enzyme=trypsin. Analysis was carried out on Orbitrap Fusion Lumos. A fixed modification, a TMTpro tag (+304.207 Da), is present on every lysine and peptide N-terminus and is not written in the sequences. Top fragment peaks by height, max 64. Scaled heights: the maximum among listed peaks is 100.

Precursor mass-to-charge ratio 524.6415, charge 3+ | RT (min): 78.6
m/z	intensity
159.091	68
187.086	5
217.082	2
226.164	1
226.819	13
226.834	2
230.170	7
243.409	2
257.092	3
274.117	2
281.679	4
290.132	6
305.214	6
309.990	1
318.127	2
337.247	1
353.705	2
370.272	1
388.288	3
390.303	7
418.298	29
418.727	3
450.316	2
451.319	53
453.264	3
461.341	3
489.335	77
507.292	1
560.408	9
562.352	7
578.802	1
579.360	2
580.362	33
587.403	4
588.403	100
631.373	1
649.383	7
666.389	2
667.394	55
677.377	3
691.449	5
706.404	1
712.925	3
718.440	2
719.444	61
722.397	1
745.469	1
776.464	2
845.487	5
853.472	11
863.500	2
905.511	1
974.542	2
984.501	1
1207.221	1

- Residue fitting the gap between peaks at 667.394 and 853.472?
  The step is 186.078; tryptophan (W) has residue mass 186.079 and matches it.

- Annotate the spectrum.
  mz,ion
451.319,y1 +K
226.164,y1²⁺
580.362,y2 +E
667.394,y3 +S
853.472,y4 +W
418.298,b1 +I
489.335,b2 +A
588.403,b3 +V
719.444,b4 +M
562.352,y2-H2O
281.679,y2-H2O²⁺
649.383,y3-H2O
418.727,y4-NH3²⁺
974.542,b6-H2O
390.303,a1
461.341,a2
560.408,a3
691.449,a4
217.082,int SE
274.117,int WS
290.132,int MW-CO
318.127,int MW
159.091,immonium W
305.214,intact tag

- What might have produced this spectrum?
  IAVMWSEK (prob. 99%)